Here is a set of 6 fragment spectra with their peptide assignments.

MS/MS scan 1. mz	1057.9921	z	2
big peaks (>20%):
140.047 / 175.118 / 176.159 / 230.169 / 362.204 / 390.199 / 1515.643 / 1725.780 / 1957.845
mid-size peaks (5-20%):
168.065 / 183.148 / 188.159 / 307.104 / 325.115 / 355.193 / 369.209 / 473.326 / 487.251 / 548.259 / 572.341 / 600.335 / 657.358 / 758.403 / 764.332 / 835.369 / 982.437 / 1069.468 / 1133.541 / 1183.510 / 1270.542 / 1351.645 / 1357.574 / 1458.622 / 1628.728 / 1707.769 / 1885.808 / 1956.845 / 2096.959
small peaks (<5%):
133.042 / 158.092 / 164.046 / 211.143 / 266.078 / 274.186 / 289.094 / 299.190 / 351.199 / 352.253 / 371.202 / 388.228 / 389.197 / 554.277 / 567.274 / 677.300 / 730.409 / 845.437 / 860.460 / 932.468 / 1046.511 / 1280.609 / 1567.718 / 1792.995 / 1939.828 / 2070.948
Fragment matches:
* 175.12 = y1
* 274.19 = y2
* 388.23 = y3
* 548.26 = y4
* 677.30 = y5
* 764.33 = y6
* 835.37 = y7
* 982.44 = y8
* 1069.47 = y9
* 1183.51 = y10
* 1270.54 = y11
* 1357.57 = y12
* 1458.62 = y13
* 1515.64 = y14
* 1628.73 = y15
* 1725.78 = y16
* 390.20 = b1
* 487.25 = b2
* 600.34 = b3
* 657.36 = b4
* 758.40 = b5
* 845.44 = b6
* 932.47 = b7
* 1046.51 = b8
* 1133.54 = b9
* 1280.61 = b10
* 1351.65 = b11
* 1567.72 = b13
* 158.09 = y1-NH3
* 371.20 = y3-NH3
* 1707.77 = y16-H2O
* 362.20 = a1
* 572.34 = a3
* 730.41 = a5
* 183.15 = int PL-CO
* 211.14 = int PL
* 369.21 = int PLGT
* 133.04 = imm. C(cam)
* 230.17 = cleaved tag
Suggested sequence: [+229.1629]-C[+57.0215]PLGTSSNSFASEC[+57.0215]NVR (confident, 99%)
Modified residues: a TMT 6/10/11-plex tag on the N-terminus, carbamidomethylation on C1 and carbamidomethylation on C14
Elemental formula: C83[13C]4H140N25[15N]O31S2
Bonds covered: 16 of 16
From protein: Laminin EGF-like domain-containing protein (NEMVEDRAFT_v1g111045, A7SAG7)
Precursor neutral mass: 2113.970 Da

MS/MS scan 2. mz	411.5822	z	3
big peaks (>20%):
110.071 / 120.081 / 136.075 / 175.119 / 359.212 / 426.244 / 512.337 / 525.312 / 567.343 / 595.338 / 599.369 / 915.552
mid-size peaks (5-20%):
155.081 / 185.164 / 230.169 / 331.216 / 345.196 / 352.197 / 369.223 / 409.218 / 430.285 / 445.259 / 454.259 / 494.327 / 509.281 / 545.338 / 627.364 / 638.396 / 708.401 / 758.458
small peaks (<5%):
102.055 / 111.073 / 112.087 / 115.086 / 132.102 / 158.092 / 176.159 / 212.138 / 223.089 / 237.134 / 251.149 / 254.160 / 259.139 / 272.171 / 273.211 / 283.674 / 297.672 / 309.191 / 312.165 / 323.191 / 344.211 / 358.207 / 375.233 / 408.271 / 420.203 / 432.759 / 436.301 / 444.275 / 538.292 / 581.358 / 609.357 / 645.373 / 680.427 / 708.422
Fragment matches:
* 175.12 = y1
* 272.17 = y2
* 369.22 = y3
* 426.24 = y4
* 525.31 = y5
* 638.40 = y6
* 359.21 = b1
* 595.34 = b3
* 708.42 = b4
* 432.76 = b6++
* 158.09 = y1-NH3
* 254.16 = y2-H2O
* 352.20 = y3-NH3
* 409.22 = y4-NH3
* 331.22 = a1
* 430.29 = a2
* 567.34 = a3
* 680.43 = a4
* 155.08 = int GP
* 237.13 = int VH
* 251.15 = int HL
* 102.06 = imm. E
* 110.07 = imm. H
* 112.09 = imm. R-NH3
* 230.17 = cleaved tag
* 111.07 = imm. H isotope
Suggested sequence: [+229.1629]-EVHLVGPPR (confident, 99%)
Modified residues: a TMT 6/10/11-plex tag on the N-terminus
Elemental formula: C53[13C]4H94N15[15N]O14
Bonds covered: 7 of 8
From protein: Peptidase M12B domain-containing protein (NEMVEDRAFT_v1g215897, A7SQN0)
Precursor neutral mass: 1231.725 Da

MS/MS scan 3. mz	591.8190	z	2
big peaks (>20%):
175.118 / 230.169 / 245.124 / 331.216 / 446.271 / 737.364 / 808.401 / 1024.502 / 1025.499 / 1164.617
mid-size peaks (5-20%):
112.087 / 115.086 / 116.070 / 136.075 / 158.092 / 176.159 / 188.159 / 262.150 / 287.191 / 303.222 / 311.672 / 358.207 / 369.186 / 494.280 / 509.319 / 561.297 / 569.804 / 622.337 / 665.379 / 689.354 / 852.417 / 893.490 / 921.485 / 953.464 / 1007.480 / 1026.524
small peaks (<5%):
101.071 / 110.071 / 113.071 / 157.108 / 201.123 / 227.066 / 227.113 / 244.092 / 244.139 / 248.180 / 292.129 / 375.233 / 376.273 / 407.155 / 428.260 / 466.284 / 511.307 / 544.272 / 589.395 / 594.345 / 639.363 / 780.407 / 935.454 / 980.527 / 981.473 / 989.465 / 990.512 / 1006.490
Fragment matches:
* 175.12 = y1
* 262.15 = y2
* 375.23 = y3
* 446.27 = y4
* 561.30 = y5
* 689.35 = y6
* 852.42 = y7
* 331.22 = b1
* 494.28 = b2
* 622.34 = b3
* 737.36 = b4
* 808.40 = b5
* 921.49 = b6
* 157.11 = y1-H2O
* 158.09 = y1-NH3
* 244.14 = y2-H2O
* 245.12 = y2-NH3
* 358.21 = y3-NH3
* 428.26 = y4-H2O
* 544.27 = y5-NH3
* 990.51 = b7-H2O
* 303.22 = a1
* 466.28 = a2
* 594.35 = a3
* 780.41 = a5
* 893.49 = a6
* 201.12 = int LS
* 244.09 = int QD
* 292.13 = int YQ
* 407.16 = int YQD
* 101.07 = imm. Q
* 112.09 = imm. R-NH3
* 136.08 = imm. Y
* 230.17 = cleaved tag
Suggested sequence: [+229.1629]-TYQDALSR (confident, 99%)
Modified residues: a TMT 6/10/11-plex tag on the N-terminus
Elemental formula: C48[13C]4H84N13[15N]O17
Bonds covered: 7 of 7
From protein: phosphatidylinositol 3-kinase (NEMVEDRAFT_v1g242402, A7S2J3)
Precursor neutral mass: 1181.623 Da

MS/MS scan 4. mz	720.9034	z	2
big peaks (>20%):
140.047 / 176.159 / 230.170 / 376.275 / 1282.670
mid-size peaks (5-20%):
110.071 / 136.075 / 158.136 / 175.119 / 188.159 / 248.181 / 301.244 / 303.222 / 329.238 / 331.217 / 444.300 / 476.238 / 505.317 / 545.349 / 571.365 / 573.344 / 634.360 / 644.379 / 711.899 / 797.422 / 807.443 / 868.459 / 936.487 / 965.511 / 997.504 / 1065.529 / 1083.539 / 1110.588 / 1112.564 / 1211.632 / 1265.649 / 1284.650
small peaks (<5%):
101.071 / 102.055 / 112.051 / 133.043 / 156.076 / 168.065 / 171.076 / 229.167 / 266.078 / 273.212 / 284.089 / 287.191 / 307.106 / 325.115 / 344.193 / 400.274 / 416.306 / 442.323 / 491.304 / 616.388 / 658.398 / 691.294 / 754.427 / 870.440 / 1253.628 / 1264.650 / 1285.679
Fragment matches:
* 376.28 = y1
* 505.32 = y2
* 634.36 = y3
* 797.42 = y4
* 868.46 = y5
* 997.50 = y6
* 1110.59 = y7
* 331.22 = b1
* 444.30 = b2
* 573.34 = b3
* 644.38 = b4
* 807.44 = b5
* 936.49 = b6
* 1065.53 = b7
* 303.22 = a1
* 416.31 = a2
* 545.35 = a3
* 616.39 = a4
* 711.90 = parent-H2O++
* 102.06 = imm. E
* 136.08 = imm. Y
* 230.17 = cleaved tag
Suggested sequence: [+229.1629]-TLEAYEEK[+229.1629] (confident, 99%)
Modified residues: a TMT 6/10/11-plex tag on the N-terminus and a TMT 6/10/11-plex tag on K8
Elemental formula: C59[13C]8H107N11[15N]2O21
Bonds covered: 7 of 7
From protein: Tropomyosin (NEMVEDRAFT_v1g109978, A7S9G3)
Precursor neutral mass: 1439.792 Da

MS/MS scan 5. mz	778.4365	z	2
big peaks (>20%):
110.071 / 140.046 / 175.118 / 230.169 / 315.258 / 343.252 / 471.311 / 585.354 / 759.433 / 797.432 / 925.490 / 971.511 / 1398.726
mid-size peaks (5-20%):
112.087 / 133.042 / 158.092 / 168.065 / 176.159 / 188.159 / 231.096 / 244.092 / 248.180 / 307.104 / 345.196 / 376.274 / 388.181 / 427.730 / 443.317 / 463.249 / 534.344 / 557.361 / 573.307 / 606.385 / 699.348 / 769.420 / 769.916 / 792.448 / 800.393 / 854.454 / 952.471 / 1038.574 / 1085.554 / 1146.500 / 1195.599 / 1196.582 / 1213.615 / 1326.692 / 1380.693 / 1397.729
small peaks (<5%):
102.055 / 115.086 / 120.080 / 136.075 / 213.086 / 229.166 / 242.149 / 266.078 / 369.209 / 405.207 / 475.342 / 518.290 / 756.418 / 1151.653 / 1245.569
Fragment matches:
* 175.12 = y1
* 405.21 = y3
* 518.29 = y4
* 759.43 = y7
* 971.51 = y9
* 1085.55 = y10
* 1213.62 = y11
* 343.25 = b1
* 471.31 = b2
* 585.35 = b3
* 797.43 = b5
* 854.45 = b6
* 925.49 = b7
* 1038.57 = b8
* 1151.65 = b9
* 158.09 = y1-NH3
* 388.18 = y3-NH3
* 1195.60 = y11-H2O
* 1196.58 = y11-NH3
* 315.26 = a1
* 443.32 = a2
* 557.36 = a3
* 769.92 = parent-NH3++
* 213.09 = int PD
* 231.10 = int TE
* 242.15 = int GAL
* 244.09 = int DGA
* 102.06 = imm. E
* 112.09 = imm. R-NH3
* 230.17 = cleaved tag
Suggested sequence: [+229.1629]-IQNPDGALLTER (confident, 99%)
Modified residues: a TMT 6/10/11-plex tag on the N-terminus
Elemental formula: C64[13C]4H115N18[15N]O22
Bonds covered: 9 of 11
Precursor neutral mass: 1554.858 Da

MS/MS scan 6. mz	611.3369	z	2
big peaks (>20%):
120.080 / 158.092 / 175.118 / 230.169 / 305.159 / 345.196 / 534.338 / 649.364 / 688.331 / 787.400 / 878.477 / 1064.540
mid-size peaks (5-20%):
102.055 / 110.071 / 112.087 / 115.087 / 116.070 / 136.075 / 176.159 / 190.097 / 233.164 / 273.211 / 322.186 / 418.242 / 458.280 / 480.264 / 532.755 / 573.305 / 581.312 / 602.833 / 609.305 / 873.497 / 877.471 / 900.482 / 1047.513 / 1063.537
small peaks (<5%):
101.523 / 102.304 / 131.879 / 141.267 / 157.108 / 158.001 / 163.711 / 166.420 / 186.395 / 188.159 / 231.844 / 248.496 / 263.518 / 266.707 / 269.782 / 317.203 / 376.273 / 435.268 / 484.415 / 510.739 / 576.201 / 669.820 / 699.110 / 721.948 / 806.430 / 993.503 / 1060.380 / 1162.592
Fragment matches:
* 175.12 = y1
* 322.19 = y2
* 435.27 = y3
* 534.34 = y4
* 649.36 = y5
* 877.47 = y7
* 345.20 = b1
* 458.28 = b2
* 573.31 = b3
* 688.33 = b4
* 787.40 = b5
* 900.48 = b6
* 157.11 = y1-H2O
* 158.09 = y1-NH3
* 305.16 = y2-NH3
* 418.24 = y3-NH3
* 317.20 = a1
* 112.09 = imm. R-NH3
* 120.08 = imm. F
* 230.17 = cleaved tag
Suggested sequence: [+229.1629]-DLDDVLFR (confident, 99%)
Modified residues: a TMT 6/10/11-plex tag on the N-terminus
Elemental formula: C52[13C]4H89N12[15N]O17
Bonds covered: 7 of 7
From protein: Uncharacterized protein (NEMVEDRAFT_v1g222564, A7T5E2)
Precursor neutral mass: 1220.659 Da

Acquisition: Sample from Nematostella vectensis. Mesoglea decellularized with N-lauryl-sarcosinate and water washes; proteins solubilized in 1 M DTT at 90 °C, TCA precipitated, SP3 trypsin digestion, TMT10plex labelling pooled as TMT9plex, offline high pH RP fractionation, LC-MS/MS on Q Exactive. The enzyme used for digestion was trypsin. Note that the instrument was Q Exactive.